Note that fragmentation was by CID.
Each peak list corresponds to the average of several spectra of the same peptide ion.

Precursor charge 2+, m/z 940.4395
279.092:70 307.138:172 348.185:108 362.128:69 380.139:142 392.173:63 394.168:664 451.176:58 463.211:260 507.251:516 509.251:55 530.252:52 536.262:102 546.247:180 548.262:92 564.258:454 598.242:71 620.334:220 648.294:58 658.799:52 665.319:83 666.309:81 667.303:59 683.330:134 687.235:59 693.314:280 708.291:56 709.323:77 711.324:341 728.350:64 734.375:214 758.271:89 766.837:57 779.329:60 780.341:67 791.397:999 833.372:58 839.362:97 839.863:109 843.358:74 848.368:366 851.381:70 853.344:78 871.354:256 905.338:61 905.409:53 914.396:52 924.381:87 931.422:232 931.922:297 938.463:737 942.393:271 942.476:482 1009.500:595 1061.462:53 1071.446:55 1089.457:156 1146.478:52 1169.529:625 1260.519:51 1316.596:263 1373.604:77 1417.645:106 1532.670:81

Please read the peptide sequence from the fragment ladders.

Precursor (2+) at m/z 940.4395: neutral mass 1878.864 Da.

Stepping through the y ions from the C-terminus, beginning from water plus a proton (19.018):
y(n) 307.138: +288.120 = a stretch of undetermined residues
y(n) 394.168: +87.030 = S
y(n) 507.251: +113.083 = L/I
y(n) 620.334: +113.083 = L/I
y(n) 734.375: +114.041 = N
y(n) 791.397: +57.022 = G
y(n) 938.463: +147.066 = F
y(n) 1009.500: +71.037 = A
y(n) 1169.529: +160.029 = a gap consistent with C + G
y(n) 1316.596: +147.067 = F
y(n) 1417.645: +101.049 = T
y(n) 1532.670: +115.025 = D
Interval from the last y ion to the full peptide (MH+): 347.20 = a stretch of undetermined residues

b series from the N-terminal end, starting value H+ (1.007):
b(n) 348.185: +347.178 = a stretch of undetermined residues
b(n) 463.211: +115.026 = D
b(n) 564.258: +101.047 = T
b(n) 711.324: +147.066 = F
b(n) 871.354: +160.030 = a gap consistent with C + G
b(n) 942.393: +71.039 = A
b(n) 1089.457: +147.064 = F
b(n) 1146.478: +57.021 = G
b(n) 1260.519: +114.041 = N
b(n) 1373.604: +113.085 = L/I

That gives <347.178>DTF<160.030>AFGNLLS<288.120>; these steps do not settle the rest. L is written for L/I.

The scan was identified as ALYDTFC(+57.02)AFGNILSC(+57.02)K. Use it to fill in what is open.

ALY accounts for the 347.178 gap (calc. 347.185).
C(+57.02) accounts for the 160.030 gap (calc. 160.031).
C(+57.02)K accounts for the 288.120 gap (calc. 288.126).
Total: 1878.864 Da calculated, 1878.864 Da from the precursor.

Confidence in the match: almost certain, 99%
Explained peaks: y7 = 791.40, y8 = 938.46, y3 = 394.17, y10 = 1169.53, y9 = 1009.50, y4 = 507.25, b5 = 564.26, y14++ = 848.37, b6 = 711.32, prec-NH3++ = 931.92, b6-H2O = 693.31, b8 = 942.39, y11 = 1316.60, b4 = 463.21, b7 = 871.35, prec-H2O++ = 931.42, y5 = 620.33, y6 = 734.38, b5-H2O = 546.25, y2 = 307.14, b9 = 1089.46, YDT internal = 380.14, a6 = 683.33, y14-H2O++ M+1 = 839.86, b3 = 348.19, y12 = 1417.65, a5 = 536.26, y14-H2O++ = 839.36, b8-H2O = 924.38, y13 = 1532.67, b7-H2O = 853.34, y12++ = 709.32, b12 = 1373.60, a7 = 843.36, YD internal = 279.09, YDT-H2O internal = 362.13, LYD internal = 392.17, y13++ = 766.84, b9-H2O = 1071.45, a9 = 1061.46, b10 = 1146.48, y11++ = 658.80, a8 = 914.40, b11 = 1260.52